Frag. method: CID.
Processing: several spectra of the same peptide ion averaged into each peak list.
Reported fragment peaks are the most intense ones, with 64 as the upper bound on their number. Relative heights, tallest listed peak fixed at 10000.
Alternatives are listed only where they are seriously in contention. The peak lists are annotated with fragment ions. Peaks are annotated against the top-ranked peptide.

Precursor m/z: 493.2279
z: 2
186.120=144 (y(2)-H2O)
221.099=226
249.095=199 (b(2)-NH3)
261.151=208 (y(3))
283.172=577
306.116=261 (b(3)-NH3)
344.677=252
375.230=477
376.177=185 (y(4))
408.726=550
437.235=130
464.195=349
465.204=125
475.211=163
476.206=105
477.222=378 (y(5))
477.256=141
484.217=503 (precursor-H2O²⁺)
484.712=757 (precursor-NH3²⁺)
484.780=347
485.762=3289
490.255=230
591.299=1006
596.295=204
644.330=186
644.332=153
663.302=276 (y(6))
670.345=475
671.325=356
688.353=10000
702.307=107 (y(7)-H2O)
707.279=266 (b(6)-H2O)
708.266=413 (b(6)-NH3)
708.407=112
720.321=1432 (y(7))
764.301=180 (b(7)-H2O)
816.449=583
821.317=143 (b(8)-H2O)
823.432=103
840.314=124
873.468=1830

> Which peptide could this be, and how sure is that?
QHGWTDGGK, 99%

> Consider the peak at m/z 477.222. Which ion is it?
Peak m/z 477.222 -> y(5): the last 5 residues (TDGGK), charge 1+.

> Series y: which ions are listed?
y3, y4, y5, y6 and y7.